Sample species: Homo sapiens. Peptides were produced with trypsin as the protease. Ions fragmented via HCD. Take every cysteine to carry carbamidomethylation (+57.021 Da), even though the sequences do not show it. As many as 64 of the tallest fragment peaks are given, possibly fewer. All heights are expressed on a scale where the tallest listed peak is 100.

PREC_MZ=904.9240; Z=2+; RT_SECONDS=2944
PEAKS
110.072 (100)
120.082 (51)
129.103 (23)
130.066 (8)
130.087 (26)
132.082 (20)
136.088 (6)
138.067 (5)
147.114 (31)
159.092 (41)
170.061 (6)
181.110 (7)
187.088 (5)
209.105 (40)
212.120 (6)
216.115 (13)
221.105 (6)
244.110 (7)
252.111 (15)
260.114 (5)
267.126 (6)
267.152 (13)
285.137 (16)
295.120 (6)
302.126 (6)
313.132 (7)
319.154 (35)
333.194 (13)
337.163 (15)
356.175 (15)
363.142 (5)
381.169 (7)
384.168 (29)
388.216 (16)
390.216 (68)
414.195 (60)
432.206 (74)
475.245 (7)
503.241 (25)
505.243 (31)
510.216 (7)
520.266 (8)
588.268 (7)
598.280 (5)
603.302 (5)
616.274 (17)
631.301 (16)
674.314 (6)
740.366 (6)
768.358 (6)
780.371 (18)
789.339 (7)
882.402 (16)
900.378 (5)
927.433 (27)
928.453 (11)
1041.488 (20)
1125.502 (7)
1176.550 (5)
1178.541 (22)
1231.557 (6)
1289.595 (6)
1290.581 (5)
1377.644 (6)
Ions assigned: 147.11: y1, 333.19: y2, 390.22: y3, 505.24: y4, 780.37: y6, 927.43: y7, 1041.49: y8, 1178.54: y9, 1377.64: y11, 432.21: b3, 503.24: b4, 631.30: b5, 768.36: b6, 882.40: b7, 1176.55: b9, 129.10: y1-H2O, 130.09: y1-NH3, 616.27: y5-NH3, 1289.60: y10-NH3, 414.20: b3-H2O, 267.15: a2, 475.25: a4, 740.37: a6, 181.11: int(HA-CO), 209.11: int(HA), 216.12: int(GW-CO), 244.11: int(GW), 252.11: int(HN), 285.14: int(FH), 337.16: int(HAQ), 356.18: int(FHA), 110.07: immonium H, 120.08: immonium F, 159.09: immonium W
Top hit: FFHAQHNFFQDGWK (0.99)
PTMs: none | Calculated monoisotopic mass: 1807.8219 Da | From protein: Arf-GAP with SH3 domain, ANK repeat and PH domain-containing protein 3 (ASAP3, Q8TDY4) | Measured neutral mass: 1807.833 Da